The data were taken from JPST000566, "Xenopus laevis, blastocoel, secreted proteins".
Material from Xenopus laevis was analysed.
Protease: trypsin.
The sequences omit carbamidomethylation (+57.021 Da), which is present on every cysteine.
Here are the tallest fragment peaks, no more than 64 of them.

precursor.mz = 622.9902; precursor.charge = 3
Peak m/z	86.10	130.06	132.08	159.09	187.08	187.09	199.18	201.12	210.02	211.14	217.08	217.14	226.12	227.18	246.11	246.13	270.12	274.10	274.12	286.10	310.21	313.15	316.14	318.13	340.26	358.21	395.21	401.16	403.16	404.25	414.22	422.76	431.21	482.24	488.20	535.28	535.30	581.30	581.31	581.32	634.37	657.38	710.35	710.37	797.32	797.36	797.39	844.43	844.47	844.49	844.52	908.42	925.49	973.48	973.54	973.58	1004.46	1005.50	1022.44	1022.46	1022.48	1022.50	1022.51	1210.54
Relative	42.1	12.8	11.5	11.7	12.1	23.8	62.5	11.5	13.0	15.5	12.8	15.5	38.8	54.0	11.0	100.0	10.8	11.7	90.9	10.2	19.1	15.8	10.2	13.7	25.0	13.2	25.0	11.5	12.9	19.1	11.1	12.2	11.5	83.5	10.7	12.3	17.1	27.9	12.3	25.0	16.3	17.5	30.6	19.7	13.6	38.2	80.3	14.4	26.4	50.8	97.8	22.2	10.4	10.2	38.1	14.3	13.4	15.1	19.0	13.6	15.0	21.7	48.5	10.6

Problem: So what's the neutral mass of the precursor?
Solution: 1865.949 Da. Working: subtract the proton mass 1.00728 from the m/z, then multiply by 3.

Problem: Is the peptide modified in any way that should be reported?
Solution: No, there is none to report.

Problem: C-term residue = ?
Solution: R (arginine).

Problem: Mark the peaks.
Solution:
immonium L/I 86.10
immonium W 159.09
a2 199.18
b2 227.18
int(SPQ) 313.15
b3 340.26
int(IIM) 358.21
y3 395.21
int(IMW) 431.21
y4 482.24
y5 581.31
b5 657.38
y6 710.35
y7 797.39
y8-NH3 908.42
y9-H2O 1004.46
y9-NH3 1005.50
y9 1022.50

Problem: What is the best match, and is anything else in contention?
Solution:
1. IIIMWTSPQSEVSGYR, 99%

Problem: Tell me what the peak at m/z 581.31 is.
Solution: The ion y5 gives the peak at m/z 581.31; it corresponds to the last 5 residues (VSGYR), charge 1+.

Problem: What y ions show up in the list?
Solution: y3, y4, y5, y6, y7 and y9.